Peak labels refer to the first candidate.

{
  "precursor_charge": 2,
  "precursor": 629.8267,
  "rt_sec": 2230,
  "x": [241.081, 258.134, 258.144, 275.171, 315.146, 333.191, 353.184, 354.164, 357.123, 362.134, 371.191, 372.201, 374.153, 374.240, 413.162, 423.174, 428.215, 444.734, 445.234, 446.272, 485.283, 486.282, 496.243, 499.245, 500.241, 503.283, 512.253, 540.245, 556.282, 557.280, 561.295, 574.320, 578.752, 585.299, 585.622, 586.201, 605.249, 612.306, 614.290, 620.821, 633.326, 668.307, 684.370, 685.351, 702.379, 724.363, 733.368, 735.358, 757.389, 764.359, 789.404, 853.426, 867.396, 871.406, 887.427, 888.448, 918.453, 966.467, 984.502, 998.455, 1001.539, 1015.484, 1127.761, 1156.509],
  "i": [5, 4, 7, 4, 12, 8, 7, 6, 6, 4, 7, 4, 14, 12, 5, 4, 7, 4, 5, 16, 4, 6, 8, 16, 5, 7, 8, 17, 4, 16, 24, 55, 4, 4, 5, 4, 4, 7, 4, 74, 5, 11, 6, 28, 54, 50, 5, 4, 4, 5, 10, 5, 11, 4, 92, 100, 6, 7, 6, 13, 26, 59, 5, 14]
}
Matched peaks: {"y7": 888.448, "prec-H2O²⁺": 620.821, "y5": 574.320, "y6": 702.379, "y6-NH3": 685.351, "y8": 1001.539, "b4-NH3": 540.245, "b4": 557.280, "y3": 374.240, "internal WQ": 315.146, "b7-H2O": 867.396, "b5-NH3": 668.307, "y2-NH3": 258.144, "b3-H2O": 353.184, "internal QAEV": 428.215, "b3": 371.191, "y4": 503.283, "b8-H2O": 966.467, "y6-H2O": 684.370, "y8-NH3": 984.502, "b3-NH3": 354.164, "b2-NH3": 241.081, "y7²⁺": 444.734, "y2": 275.171}
Top hit: QEIWQAEVQK
Est. probability: 0.99
Competing matches: -
Calculated monoisotopic mass: 1257.6354 Da
Precursor mass error: +2.8 ppm
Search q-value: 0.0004
Observed mass: 1257.639 Da
Order taken from the database: Q1-E2, Q9-K10

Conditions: Organism(s): Adineta vaga. The protease used was trypsin. The experiment used timsTOF Pro as its mass spectrometer.